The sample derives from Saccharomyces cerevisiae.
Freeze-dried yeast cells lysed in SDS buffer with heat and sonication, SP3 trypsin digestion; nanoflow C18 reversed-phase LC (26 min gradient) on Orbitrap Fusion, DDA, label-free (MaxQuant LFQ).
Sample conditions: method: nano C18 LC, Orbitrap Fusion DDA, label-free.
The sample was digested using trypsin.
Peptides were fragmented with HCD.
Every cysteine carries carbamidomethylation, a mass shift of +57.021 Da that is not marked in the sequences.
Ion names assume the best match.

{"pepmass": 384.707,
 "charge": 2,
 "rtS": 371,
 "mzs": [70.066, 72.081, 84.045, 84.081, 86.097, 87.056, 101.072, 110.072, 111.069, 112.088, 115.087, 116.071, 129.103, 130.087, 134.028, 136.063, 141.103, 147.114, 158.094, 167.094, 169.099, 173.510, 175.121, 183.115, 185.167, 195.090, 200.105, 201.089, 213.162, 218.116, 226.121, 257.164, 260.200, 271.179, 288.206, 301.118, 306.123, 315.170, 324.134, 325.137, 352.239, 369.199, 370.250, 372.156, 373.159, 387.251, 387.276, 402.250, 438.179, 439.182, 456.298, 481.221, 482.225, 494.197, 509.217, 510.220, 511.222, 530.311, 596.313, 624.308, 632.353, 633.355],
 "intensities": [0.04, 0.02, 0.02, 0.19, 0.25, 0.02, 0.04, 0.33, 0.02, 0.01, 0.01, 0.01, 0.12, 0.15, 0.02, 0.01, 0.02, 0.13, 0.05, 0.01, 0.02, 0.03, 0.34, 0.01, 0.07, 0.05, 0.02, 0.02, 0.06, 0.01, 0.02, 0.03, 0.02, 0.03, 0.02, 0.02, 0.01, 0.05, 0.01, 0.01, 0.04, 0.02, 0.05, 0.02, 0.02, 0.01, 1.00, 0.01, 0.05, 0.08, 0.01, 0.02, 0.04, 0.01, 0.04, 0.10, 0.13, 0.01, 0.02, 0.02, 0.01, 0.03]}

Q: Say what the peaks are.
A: 147.11 (y1), 260.20 (y2), 195.09 (b2), 324.13 (b3), 438.18 (b4), 509.22 (b5), 129.10 (y1-H2O), 130.09 (y1-NH3), 306.12 (b3-H2O), 167.09 (a2), 481.22 (a5), 301.12 (int. GEN), 372.16 (int. GENA), 84.05 (immonium E-H2O), 84.08 (immonium K-NH3), 86.10 (immonium L/I), 87.06 (immonium N), 110.07 (immonium H)

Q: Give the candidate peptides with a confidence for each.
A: HGENALK - 0.98

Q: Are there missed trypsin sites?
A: No missed cleavages.

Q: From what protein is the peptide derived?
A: Homocysteine/cysteine synthase (MET17, P06106), residues 299 to 305.

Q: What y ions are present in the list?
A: y1 and y2.

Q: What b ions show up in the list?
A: b2, b3, b4 and b5.